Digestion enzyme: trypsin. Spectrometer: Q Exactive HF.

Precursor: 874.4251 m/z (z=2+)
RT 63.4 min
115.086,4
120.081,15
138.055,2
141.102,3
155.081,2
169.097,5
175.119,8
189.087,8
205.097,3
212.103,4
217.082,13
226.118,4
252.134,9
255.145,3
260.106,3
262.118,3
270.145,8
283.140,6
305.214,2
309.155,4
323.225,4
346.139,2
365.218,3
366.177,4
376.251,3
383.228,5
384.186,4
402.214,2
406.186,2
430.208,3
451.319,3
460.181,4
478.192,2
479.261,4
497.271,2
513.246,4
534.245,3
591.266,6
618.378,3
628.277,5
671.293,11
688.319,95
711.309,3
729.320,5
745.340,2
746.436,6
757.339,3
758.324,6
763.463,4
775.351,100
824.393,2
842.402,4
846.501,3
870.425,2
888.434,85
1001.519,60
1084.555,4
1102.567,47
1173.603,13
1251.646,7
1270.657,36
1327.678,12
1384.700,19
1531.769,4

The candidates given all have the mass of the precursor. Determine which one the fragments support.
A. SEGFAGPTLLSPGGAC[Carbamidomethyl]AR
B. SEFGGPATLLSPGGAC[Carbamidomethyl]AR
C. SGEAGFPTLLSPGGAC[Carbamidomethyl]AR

The answer is B. The number of matched b and y ions is 12 for A, 16 for B and 9 for C.

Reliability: firm, 99%
Peak labels:
175.119  y1
406.186  y3
534.245  y5
591.266  y6
688.319  y7
775.351  y8
888.434  y9
1001.519  y10
1102.567  y11
1173.603  y12
1270.657  y13
1327.678  y14
1384.700  y15
1531.769  y16
217.082  b2
478.192  b5
671.293  y7-17
757.339  y8-18
758.324  y8-17
870.425  y9-18
1084.555  y11-18
346.139  b3-18
460.181  b5-18
628.277  b7-18
729.320  b8-18
842.402  b9-18
189.087  a2
141.102  int(PA-28)
155.081  int(GP)
169.097  int(PA)
205.097  int(FG)
212.103  int(GGP)
226.118  int(GPA)
252.134  int(PAT-18)
262.118  int(FGG)
270.145  int(PAT)
283.140  int(GGPA)
383.228  int(PATL)
120.081  immonium F